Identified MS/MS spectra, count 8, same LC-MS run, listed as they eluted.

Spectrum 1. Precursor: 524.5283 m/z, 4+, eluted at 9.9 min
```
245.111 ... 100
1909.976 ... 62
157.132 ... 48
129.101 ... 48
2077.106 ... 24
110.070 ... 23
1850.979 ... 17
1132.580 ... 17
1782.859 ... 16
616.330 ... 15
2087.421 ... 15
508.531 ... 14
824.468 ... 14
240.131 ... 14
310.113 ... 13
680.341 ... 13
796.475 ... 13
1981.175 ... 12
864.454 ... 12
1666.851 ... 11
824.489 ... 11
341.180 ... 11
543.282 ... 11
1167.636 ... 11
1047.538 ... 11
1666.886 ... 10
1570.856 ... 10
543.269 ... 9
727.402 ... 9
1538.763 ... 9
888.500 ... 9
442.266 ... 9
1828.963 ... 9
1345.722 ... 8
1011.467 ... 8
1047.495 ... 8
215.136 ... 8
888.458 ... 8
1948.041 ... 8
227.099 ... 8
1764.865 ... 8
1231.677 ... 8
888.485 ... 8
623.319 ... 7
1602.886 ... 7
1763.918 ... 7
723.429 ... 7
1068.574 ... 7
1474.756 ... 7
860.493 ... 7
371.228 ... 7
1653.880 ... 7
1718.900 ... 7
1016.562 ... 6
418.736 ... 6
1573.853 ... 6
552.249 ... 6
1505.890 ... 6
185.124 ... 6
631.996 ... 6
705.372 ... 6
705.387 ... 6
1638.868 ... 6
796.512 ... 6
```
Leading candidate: AIKELGDHVTNLRKM(ox)GAPE
P(correct): 90%
Mass error: -2.4 ppm
Backbone bonds with an ion: 8 of 18
Observed mass: 2094.084 Da
Labelled peaks:
- 245.111: y2
- 1132.580: y10
- 1231.677: y11
- 616.330: y11²⁺
- 1653.880: y15
- 1782.859: y16
- 185.124: b2
- 442.266: b4
- 727.402: b7
- 864.454: b8
- 1850.979: b17
- 1948.041: b18
- 227.099: y2-H2O
- 1068.574: y10-CH4SO
- 1167.636: y11-CH4SO
- 1718.900: y16-CH4SO
- 1764.865: y16-H2O
- 1047.538: b10-NH3
- 157.132: a2
- 508.531: parent-CH4SO⁴⁺
- 310.113: internal GDH
- 371.228: internal IKE
- 110.070: immonium H

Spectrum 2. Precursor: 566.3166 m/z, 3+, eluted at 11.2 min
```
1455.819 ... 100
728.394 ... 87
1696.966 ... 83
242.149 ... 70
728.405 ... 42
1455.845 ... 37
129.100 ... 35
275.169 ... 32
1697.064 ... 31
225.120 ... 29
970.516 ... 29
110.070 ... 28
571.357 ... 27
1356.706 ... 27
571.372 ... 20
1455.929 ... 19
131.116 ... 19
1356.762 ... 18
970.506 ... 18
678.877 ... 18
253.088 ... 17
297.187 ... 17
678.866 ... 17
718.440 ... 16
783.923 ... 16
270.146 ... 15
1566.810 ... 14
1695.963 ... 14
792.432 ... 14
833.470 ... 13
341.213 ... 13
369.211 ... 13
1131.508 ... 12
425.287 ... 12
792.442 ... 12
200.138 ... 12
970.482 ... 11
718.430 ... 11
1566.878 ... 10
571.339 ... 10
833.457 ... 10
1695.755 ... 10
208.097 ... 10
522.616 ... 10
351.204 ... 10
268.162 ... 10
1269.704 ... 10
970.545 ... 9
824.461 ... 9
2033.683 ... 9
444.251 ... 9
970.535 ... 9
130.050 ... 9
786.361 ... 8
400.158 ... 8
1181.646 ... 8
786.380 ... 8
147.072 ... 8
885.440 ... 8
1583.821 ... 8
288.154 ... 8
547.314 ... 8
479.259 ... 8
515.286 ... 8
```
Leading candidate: IQVSVTVHDFPAKKQ
P(correct): 99%
Mass error: -1.7 ppm
Backbone bonds with an ion: 10 of 14
Observed mass: 1695.928 Da
Labelled peaks:
- 147.072: y1
- 275.169: y2
- 571.357: y5
- 718.430: y6
- 833.457: y7
- 970.506: y8
- 1269.704: y11
- 1356.706: y12
- 678.866: y12²⁺
- 1455.819: y13
- 728.405: y13²⁺
- 1583.821: y14
- 792.432: y14²⁺
- 242.149: b2
- 341.213: b3
- 130.050: y1-NH3
- 351.204: y6-NH3²⁺
- 1566.810: y14-NH3
- 783.923: y14-NH3²⁺
- 225.120: b2-NH3
- 200.138: internal AK
- 253.088: internal HD
- 270.146: internal SVT-H2O
- 288.154: internal SVT
- 297.187: internal PAK
- 400.158: internal HDF
- 425.287: internal PAKK
- 110.070: immonium H

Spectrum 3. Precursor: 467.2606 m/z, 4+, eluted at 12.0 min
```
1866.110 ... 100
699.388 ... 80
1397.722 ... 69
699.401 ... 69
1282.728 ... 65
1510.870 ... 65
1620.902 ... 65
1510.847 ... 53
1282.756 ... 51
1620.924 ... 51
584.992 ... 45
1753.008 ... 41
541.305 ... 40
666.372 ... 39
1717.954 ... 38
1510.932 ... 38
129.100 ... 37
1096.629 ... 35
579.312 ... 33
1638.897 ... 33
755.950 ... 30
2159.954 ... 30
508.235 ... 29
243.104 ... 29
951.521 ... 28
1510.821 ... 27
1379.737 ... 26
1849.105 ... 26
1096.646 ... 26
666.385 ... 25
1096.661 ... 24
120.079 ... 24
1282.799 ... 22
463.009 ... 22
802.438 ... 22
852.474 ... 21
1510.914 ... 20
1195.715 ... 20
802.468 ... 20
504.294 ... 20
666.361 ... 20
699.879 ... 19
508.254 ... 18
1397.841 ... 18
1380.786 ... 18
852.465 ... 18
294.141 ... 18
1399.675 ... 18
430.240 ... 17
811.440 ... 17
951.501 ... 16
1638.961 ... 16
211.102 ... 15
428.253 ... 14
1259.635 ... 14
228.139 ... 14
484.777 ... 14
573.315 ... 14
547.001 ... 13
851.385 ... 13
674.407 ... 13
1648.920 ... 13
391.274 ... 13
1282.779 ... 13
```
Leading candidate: LNQIDSVKVWPRRPTG
P(correct): 99%
Mass error: -7.4 ppm
Backbone bonds with an ion: 9 of 15
Observed mass: 1865.013 Da
Labelled peaks:
- 430.240: y4
- 484.777: y8²⁺
- 1096.629: y9
- 1195.715: y10
- 1282.728: y11
- 428.253: y11³⁺
- 1397.722: y12
- 699.388: y12²⁺
- 1510.847: y13
- 755.950: y13²⁺
- 504.294: y13³⁺
- 1638.897: y14
- 1753.008: y15
- 584.992: y15³⁺
- 228.139: b2
- 666.372: y6-NH3
- 852.465: y7-NH3
- 951.521: y8-NH3
- 1379.737: y12-H2O
- 1380.786: y12-NH3
- 1620.902: y14-H2O
- 811.440: y14-NH3²⁺
- 211.102: b2-NH3
- 463.009: parent-NH3⁴⁺
- 699.879: y12²⁺+i

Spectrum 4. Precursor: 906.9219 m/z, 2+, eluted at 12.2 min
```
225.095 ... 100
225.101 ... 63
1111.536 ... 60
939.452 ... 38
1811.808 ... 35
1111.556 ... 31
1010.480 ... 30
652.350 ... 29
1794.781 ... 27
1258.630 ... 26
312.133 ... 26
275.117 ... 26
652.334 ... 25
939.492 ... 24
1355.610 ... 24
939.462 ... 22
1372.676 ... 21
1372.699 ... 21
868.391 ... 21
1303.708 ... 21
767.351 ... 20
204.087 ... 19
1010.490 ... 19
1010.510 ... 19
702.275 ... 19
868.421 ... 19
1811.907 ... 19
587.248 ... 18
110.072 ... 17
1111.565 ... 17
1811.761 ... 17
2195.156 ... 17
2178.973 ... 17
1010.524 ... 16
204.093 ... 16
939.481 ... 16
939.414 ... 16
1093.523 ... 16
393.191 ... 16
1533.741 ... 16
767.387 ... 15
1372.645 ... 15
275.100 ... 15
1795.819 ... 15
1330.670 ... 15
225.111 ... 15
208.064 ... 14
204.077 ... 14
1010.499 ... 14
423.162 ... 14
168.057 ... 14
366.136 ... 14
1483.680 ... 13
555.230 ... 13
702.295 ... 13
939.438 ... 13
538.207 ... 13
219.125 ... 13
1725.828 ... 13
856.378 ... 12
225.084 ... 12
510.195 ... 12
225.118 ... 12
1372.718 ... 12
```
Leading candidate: SHSENFTAATDLSRYN
P(correct): 99%
Mass error: +12.0 ppm
Backbone bonds with an ion: 11 of 15
Observed mass: 1811.829 Da
Labelled peaks:
- 652.334: y5
- 767.351: y6
- 868.421: y7
- 939.452: y8
- 1010.490: y9
- 1111.536: y10
- 1258.630: y11
- 1372.645: y12
- 1725.828: y15
- 225.101: b2
- 312.133: b3
- 555.230: b5
- 702.275: b6
- 1093.523: y10-H2O
- 1355.610: y12-NH3
- 1483.680: y13-H2O
- 423.162: b4-H2O
- 538.207: b5-NH3
- 856.378: b8-H2O
- 110.072: immonium H

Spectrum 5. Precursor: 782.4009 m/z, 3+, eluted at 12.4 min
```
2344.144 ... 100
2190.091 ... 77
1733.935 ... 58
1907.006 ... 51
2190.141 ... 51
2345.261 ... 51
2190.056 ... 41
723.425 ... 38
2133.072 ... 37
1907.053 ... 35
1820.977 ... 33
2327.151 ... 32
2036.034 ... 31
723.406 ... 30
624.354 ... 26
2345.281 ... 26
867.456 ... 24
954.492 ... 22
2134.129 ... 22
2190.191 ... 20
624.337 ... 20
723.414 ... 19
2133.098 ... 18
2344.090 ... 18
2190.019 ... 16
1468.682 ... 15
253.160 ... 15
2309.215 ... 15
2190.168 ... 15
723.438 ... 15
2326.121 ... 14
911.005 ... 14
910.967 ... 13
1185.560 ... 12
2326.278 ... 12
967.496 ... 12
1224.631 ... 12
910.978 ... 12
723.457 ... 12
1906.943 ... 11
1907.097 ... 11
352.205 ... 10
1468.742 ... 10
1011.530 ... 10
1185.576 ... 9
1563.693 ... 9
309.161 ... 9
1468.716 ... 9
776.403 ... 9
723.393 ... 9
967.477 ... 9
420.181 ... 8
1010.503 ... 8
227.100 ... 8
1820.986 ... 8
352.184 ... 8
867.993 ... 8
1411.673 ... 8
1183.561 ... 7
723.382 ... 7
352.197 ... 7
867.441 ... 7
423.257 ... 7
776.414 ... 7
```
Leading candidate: GPGPESSPVVVRTDEDVPSAPPR
P(correct): 90%
Mass error: +6.4 ppm
Backbone bonds with an ion: 9 of 22
Observed mass: 2344.181 Da
Labelled peaks:
- 624.354: y6
- 723.414: y7
- 967.477: y9
- 1183.561: y11
- 1733.935: y16
- 867.456: y16²⁺
- 1820.977: y17
- 910.978: y17²⁺
- 954.492: y18²⁺
- 2134.129: y20
- 309.161: b4
- 352.197: y3-NH3
- 1010.503: y19-NH3²⁺
- 420.181: b5-H2O
- 776.403: parent-H2O³⁺

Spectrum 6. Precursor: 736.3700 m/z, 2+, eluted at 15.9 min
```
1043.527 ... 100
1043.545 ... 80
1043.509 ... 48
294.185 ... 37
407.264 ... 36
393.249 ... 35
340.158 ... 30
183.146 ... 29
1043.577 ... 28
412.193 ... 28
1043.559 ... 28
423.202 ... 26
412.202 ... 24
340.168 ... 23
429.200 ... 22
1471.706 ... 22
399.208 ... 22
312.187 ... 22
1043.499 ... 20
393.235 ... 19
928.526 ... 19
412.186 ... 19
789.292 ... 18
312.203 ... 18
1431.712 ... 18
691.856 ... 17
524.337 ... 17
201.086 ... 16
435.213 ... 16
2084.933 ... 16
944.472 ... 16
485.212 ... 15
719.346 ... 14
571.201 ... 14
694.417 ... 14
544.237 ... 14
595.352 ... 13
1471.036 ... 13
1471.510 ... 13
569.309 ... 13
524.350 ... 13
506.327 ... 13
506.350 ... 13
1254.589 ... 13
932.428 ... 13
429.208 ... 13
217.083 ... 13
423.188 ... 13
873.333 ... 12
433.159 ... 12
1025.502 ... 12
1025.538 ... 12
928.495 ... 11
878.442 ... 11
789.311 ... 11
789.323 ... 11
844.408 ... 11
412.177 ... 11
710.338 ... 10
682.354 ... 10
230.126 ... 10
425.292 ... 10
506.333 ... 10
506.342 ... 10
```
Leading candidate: VPITISTSEDPNQA
P(correct): 90%
Mass error: +3.6 ppm
Backbone bonds with an ion: 3 of 13
Observed mass: 1470.725 Da
Labelled peaks:
- 429.208: y4
- 544.237: y5
- 524.350: b5
- 928.495: b9
- 1043.527: b10
- 201.086: y2-NH3
- 412.186: y4-NH3
- 393.249: b4-H2O
- 506.333: b5-H2O
- 694.417: b7-H2O
- 1025.502: b10-H2O
- 294.185: internal PIT-H2O
- 312.187: internal PIT
- 340.158: internal PNQ
- 433.159: internal TSED

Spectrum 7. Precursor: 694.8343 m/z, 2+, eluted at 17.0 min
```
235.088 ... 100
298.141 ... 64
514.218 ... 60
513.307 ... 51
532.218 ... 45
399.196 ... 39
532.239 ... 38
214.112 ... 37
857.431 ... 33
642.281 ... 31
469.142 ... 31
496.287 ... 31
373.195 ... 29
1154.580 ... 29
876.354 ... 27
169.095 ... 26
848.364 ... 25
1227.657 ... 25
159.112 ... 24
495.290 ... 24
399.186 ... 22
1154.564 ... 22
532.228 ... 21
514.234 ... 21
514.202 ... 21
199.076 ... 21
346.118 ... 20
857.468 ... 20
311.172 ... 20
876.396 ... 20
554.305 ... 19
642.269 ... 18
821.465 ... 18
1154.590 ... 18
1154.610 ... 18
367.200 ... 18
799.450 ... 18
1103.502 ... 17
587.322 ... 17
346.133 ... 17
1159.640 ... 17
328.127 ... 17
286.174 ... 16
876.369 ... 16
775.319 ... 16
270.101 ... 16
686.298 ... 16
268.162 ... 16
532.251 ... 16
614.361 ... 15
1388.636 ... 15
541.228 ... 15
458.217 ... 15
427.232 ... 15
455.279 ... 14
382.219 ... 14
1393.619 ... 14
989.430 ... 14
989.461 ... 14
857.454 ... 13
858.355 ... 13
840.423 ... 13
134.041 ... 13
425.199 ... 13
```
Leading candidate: SVVNLTAGDPAETD
P(correct): 99%
Mass error: +5.3 ppm
Backbone bonds with an ion: 7 of 13
Observed mass: 1387.654 Da
Labelled peaks:
- 134.041: y1
- 235.088: y2
- 532.228: y5
- 775.319: y8
- 876.354: y9
- 989.430: y10
- 1103.502: y11
- 286.174: b3
- 513.307: b5
- 614.361: b6
- 857.431: b9
- 1154.564: b12
- 346.118: y3-H2O
- 514.218: y5-H2O
- 858.355: y9-H2O
- 169.095: b2-H2O
- 268.162: b3-H2O
- 382.219: b4-H2O
- 495.290: b5-H2O
- 496.287: b5-NH3
- 840.423: b9-NH3
- 159.112: a2
- 686.298: parent-NH3²⁺
- 1388.636: parent
- 298.141: internal PAE
- 399.186: internal PAET

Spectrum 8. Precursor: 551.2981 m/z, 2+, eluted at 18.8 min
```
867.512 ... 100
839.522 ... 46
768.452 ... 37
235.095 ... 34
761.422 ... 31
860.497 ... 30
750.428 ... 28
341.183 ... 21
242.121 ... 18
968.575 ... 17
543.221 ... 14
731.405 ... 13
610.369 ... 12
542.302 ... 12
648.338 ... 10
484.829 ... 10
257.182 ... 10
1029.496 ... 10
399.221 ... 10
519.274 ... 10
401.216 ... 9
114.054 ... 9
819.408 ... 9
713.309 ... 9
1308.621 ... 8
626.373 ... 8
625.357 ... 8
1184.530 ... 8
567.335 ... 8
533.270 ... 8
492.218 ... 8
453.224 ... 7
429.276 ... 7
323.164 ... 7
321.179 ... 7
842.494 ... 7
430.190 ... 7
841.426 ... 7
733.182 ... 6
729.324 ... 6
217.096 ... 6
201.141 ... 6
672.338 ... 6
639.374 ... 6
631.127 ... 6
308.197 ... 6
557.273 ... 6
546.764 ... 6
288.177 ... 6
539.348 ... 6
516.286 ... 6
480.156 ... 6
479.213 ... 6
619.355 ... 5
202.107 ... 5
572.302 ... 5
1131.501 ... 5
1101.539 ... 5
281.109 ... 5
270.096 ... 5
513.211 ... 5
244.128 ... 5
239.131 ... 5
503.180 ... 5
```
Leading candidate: (ac)-AQVLRGTVTD
P(correct): 99%
Mass error: -0.9 ppm
Backbone bonds with an ion: 8 of 9
Observed mass: 1100.582 Da
Labelled peaks:
- 235.095: y2
- 492.218: y5
- 648.338: y6
- 761.422: y7
- 860.497: y8
- 114.054: b1
- 242.121: b2
- 341.183: b3
- 610.369: b5
- 768.452: b7
- 867.512: b8
- 968.575: b9
- 842.494: y8-H2O
- 323.164: b3-H2O
- 750.428: b7-H2O
- 839.522: a8
- 542.302: parent-H2O²⁺

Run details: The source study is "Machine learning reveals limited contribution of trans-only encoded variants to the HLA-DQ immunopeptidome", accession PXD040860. Sample origin: Homo sapiens. Recorded for this sample: run type: fraction series; strain: IHW09060; material: HLA-homozygous B lymphoblastoid cells; medium: RPMI with 15% fetal bovine serum and sodium pyruvate; extract: HLA-DQ-bound peptides (SPVL3 antibody affinity eluate); fraction: RP-HPLC fraction 19. Take into account that no protease digestion was applied to these peptides. The instrument was TripleTOF 5600.